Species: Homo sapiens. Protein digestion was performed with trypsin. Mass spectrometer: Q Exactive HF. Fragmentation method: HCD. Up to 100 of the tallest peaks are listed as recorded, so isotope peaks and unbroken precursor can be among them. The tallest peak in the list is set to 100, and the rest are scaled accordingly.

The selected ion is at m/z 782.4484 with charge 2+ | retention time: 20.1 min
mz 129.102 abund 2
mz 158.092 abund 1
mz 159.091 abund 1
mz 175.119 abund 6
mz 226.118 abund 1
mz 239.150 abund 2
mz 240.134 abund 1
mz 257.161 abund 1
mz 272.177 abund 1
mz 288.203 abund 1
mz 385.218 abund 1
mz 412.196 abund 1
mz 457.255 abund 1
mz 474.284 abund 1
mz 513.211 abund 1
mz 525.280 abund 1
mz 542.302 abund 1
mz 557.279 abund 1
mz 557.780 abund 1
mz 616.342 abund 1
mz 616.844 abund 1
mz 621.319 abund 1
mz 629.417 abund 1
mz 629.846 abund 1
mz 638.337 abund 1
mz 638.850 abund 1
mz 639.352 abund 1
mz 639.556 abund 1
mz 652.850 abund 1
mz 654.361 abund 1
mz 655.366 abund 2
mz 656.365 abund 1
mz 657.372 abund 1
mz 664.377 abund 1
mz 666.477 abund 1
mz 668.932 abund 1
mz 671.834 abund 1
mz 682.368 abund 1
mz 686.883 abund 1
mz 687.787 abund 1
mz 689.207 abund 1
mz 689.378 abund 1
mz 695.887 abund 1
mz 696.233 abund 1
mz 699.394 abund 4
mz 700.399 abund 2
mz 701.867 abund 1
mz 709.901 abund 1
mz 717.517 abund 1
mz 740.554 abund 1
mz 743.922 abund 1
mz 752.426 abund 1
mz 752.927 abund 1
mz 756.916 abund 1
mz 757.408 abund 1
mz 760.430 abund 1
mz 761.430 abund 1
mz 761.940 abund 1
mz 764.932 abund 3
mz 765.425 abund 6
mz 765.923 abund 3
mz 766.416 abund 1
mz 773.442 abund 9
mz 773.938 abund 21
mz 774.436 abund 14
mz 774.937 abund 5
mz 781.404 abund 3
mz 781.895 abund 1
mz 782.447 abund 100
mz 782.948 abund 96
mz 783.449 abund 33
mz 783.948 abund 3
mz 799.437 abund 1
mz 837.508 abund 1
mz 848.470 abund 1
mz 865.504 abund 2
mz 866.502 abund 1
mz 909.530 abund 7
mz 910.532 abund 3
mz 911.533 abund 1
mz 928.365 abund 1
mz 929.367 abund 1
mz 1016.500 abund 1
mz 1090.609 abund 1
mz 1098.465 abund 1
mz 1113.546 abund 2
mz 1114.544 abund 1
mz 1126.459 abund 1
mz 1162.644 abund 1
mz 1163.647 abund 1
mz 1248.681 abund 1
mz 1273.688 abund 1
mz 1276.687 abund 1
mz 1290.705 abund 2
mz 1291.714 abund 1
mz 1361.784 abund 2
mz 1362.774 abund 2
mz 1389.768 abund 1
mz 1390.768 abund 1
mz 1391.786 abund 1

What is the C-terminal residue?
Arginine (R)

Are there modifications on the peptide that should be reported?
No, none.

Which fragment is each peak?
782.447 is p^2 | 782.948 is p^2 iso1 | 783.449 is p^2 iso2 | 773.938 is p-17^2 | 774.436 is p-17^2 iso1 | 773.442 is p-18^2 | 909.530 is y7 | 175.119 is y1 | 774.937 is p-17^2 iso2 | 699.394 is y5 | 910.532 is y7 iso1 | 783.948 is p^2 iso3 | 865.504 is b7 | 655.366 is b5 | 1361.784 is a11 | 239.150 is b2-18 | 1290.705 is y10-17 | 700.399 is y5 iso1 | 1389.768 is b11 | 837.508 is a7 | 682.368 is y5-17 | 1390.768 is b11 iso1 | 240.134 is b2-17 | 1162.644 is y9-17 | 226.118 is int(PQ) | 848.470 is b7-17 | 1291.714 is y10-17 iso1 | 457.255 is y3-17 | 709.901 is y11-17^2 | 752.426 is b6 | 412.196 is int(PQW) | 866.502 is b7 iso1 | 1090.609 is b9 | 525.280 is int(IPQW) | 385.218 is b3 | 1276.687 is b10 | 656.365 is b5 iso1 | 638.337 is b5-17 | 1163.647 is y9-17 iso1 | 159.091 is immonium W | 639.352 is b10^2 iso1 | 474.284 is y3 | 638.850 is b10^2 | 629.846 is b10-18^2 | 686.883 is b11-17^2 | 911.533 is y7 iso2 | 288.203 is y2 | 158.092 is y1-17 | 654.361 is y10^2 | 257.161 is b2

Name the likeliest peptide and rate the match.
1. QKQNRPIPQWIR (confidence 99%)

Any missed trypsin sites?
The peptide has 1, after K2.

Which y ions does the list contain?
y1, y2, y3, y5, y7 and y10.